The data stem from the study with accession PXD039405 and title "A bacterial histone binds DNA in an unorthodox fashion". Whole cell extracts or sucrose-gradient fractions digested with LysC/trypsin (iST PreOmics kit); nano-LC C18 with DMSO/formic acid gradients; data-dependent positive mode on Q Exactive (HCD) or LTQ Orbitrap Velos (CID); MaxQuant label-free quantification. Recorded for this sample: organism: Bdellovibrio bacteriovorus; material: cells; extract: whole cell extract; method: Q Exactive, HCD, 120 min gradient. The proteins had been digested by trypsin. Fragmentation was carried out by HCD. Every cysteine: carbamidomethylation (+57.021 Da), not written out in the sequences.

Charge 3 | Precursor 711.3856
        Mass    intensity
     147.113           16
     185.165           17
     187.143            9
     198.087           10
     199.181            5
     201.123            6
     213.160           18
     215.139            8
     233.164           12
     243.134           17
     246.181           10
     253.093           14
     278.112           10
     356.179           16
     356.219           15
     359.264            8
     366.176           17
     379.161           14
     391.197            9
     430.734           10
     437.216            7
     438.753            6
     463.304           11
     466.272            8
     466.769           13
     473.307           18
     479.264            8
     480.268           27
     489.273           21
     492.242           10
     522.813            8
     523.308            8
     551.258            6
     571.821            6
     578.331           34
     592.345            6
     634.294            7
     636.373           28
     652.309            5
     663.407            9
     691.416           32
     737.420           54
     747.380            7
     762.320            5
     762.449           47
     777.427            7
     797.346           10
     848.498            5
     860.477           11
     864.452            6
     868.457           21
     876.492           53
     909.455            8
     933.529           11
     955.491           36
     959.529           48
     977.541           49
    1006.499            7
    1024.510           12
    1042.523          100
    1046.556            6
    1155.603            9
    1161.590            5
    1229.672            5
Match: VLIHDIANTLSSMTYNLVK
Match probability: 99%
Could also be: none
Mass error: +0.1 ppm | Share of listed intensity explained: 76% | Backbone bonds with an ion: 16 of 18 | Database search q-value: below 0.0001 | Precursor neutral mass: 2131.135 Da
Marked peaks:
  1042.523 y9
  737.420 y6
  876.492 b8
  977.541 b9
  959.529 b9-H2O
  762.449 b7
  955.491 y8
  578.331 b5
  691.416 b6
  636.373 y5
  480.268 b9-H2O++
  868.457 y7
  489.273 b9++
  473.307 y4
  213.160 b2
  185.165 a2
  366.176 int(IHD)
  147.113 y1
  379.161 int(TYN)
  253.093 int(HD)
  1024.510 y9-H2O
  463.304 b4
  246.181 y2
  492.242 int(TYNL)
  278.112 int(YN)
  187.143 int(TL-CO)
  391.197 int(YNL)
  1155.603 y10
  479.264 int(LIHD)
  215.139 int(TL)
  359.264 y3
  437.216 int(HDIA)
  201.123 int(LS)
  438.753 b8++
  848.498 a8